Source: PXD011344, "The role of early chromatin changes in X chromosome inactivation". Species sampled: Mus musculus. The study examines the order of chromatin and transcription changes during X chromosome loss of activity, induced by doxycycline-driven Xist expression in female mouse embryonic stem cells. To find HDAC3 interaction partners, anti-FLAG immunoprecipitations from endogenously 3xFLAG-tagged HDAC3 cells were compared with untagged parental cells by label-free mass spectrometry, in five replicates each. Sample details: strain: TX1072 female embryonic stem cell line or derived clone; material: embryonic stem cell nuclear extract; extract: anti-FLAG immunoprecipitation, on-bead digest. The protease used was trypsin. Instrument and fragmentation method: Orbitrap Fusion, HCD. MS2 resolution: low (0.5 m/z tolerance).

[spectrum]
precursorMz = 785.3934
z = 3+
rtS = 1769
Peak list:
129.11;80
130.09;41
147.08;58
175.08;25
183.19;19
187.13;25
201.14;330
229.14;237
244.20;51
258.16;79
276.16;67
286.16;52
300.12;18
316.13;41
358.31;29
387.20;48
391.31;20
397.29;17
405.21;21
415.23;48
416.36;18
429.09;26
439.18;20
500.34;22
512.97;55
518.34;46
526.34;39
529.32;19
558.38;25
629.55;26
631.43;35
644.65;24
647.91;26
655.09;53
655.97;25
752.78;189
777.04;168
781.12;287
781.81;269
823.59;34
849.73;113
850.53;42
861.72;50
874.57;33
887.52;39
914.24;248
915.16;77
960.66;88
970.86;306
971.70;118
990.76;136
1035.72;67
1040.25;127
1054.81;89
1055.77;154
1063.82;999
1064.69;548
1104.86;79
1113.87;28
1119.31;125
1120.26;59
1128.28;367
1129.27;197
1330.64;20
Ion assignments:
147.08  y1
276.16  y2
405.21  y3
518.34  y4
631.43  y5
887.52  y7
512.97  y8^2+
655.09  y10^2+
849.73  y13^2+
914.24  y14^2+
970.86  y15^2+
1063.82  y17^2+
1128.28  y18^2+
752.78  y18^3+
229.14  b2
286.16  b3
415.23  b4
1330.64  b11
1040.25  b17^2+
1104.86  b18^2+
129.11  y1-H2O
1054.81  y17-H2O^2+
1119.31  y18-H2O^2+
201.14  a2
416.36  b4 iso1
Plausible peptides:
- VEGELEEMERKHQQLLEEK, 0.99
Modified residues: none | Molecular formula: C99H164N28O36S | Precursor mass error: -0.0 ppm | Explained intensity: 56% | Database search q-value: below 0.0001 | Stretches of unproven order: E7-E9, R10-K11